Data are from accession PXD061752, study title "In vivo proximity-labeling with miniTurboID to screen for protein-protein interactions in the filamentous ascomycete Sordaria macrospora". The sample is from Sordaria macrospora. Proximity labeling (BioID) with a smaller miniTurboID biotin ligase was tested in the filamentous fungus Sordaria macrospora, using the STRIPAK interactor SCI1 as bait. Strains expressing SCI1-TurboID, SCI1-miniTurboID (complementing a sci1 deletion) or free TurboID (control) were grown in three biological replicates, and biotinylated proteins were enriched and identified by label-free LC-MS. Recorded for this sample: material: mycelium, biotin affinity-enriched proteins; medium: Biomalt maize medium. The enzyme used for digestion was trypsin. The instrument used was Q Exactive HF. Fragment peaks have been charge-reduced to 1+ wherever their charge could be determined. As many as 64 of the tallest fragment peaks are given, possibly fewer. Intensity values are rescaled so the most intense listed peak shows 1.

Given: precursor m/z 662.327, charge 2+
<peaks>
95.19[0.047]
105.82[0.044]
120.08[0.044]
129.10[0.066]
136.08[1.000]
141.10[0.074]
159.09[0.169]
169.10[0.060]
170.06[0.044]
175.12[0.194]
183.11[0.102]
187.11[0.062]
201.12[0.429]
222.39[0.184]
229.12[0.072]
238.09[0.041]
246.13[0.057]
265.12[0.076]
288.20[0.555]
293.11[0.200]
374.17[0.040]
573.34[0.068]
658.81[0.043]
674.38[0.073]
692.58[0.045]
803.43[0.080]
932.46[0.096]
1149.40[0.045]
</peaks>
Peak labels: 175.12 y1, 288.20 y2, 573.34 y5, 674.38 y6, 803.43 y7, 932.46 y8, 229.12 b2, 374.17 b3-H2O, 201.12 a2, 265.12 int YE-CO, 293.11 int YE, 136.08 immonium Y
Match: EVYEETGLDIR (very strong)
Mods: none
Monoisotopic mass: 1322.6354 Da
Bond coverage: 7 of 10
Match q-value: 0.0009
Source protein: Nudix hydrolase domain-containing protein (SMACR_02163, A0A8S8ZYF5)
Protein positions: 144-154